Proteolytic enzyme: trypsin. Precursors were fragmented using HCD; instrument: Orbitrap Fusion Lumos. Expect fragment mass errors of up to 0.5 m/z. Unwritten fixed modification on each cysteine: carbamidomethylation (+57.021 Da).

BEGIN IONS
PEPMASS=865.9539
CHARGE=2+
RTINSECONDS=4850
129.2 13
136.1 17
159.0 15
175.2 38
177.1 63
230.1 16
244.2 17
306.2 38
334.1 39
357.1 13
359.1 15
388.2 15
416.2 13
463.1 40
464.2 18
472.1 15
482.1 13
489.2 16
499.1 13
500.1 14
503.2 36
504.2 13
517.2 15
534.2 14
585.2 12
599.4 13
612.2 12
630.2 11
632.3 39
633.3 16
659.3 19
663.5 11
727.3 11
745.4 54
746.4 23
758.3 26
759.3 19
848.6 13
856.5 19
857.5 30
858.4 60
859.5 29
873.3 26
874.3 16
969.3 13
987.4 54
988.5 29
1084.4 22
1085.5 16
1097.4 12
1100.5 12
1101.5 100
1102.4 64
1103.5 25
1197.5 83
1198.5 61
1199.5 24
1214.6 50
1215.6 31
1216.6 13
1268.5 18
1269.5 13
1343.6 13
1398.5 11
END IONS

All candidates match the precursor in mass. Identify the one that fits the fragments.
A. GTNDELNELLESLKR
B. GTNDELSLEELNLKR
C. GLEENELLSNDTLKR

Candidate A: GTNDELNELLESLKR. Matches (b and y ions) = 15 for A, 9 for B and 6 for C.

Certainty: 0.99
Peaks accounted for: 159.0 is b(2); 175.2 is y(1); 388.2 is b(4); 416.2 is y(3); 489.2 is a(5); 499.1 is b(5)-H2O; 500.1 is b(5)-NH3; 503.2 is y(4); 504.2 is y(4) iso1; 517.2 is b(5); 612.2 is b(6)-H2O; 630.2 is b(6); 632.3 is y(5); 633.3 is y(5) iso1; 727.3 is b(7)-NH3 or y(6)-H2O; 745.4 is y(6); 746.4 is y(6) iso1; 858.4 is y(7); 859.5 is y(7) iso1; 873.3 is b(8); 874.3 is b(8) iso1; 987.4 is y(8); 988.5 is y(8) iso1; 1084.4 is y(9)-NH3; 1085.5 is y(9)-NH3 iso1; 1101.5 is y(9); 1102.4 is y(9) iso1; 1214.6 is y(10); 1215.6 is y(10) iso1; 1343.6 is y(11)